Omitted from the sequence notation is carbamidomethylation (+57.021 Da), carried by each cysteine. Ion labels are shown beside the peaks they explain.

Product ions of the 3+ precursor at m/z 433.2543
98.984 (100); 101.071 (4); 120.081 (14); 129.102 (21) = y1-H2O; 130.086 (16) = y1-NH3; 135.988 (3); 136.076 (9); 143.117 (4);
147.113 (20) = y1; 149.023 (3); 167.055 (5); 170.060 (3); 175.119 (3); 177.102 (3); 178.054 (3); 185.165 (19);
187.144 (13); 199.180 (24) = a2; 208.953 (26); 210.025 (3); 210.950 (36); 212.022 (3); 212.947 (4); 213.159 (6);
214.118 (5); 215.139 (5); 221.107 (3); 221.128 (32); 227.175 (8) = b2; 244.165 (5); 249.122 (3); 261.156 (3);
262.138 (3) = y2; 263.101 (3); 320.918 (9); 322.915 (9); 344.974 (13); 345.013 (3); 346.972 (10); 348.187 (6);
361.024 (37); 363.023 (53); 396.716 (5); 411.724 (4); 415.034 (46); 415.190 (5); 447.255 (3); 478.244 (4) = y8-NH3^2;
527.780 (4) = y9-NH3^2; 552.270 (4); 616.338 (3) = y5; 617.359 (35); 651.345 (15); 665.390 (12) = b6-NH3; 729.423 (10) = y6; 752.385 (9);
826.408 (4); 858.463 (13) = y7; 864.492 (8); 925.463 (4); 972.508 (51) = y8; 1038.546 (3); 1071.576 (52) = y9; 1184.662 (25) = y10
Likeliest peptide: ILVNELRPTDK [0.99]
Elemental formula: C57H100N16O18
Explained intensity: 30%
Bond coverage: 8 of 10
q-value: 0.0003
Organism: Flavobacterium johnsoniae
Neutral mass: 1296.741 Da

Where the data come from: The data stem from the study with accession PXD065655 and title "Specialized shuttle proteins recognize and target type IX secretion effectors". The sample was prepared from Flavobacterium johnsoniae. Recorded for this sample: strain: CJ1827 (streptomycin-resistant derivative of ATCC 17061); material: cell lysate; medium: Casitone Yeast Extract (CYE); extract: anti-GFP co-immunoprecipitation after DSSO cross-linking. For digestion, trypsin was used. Instrument used: Q Exactive Plus. The software merged each recognised isotope cluster into one peak at charge 1.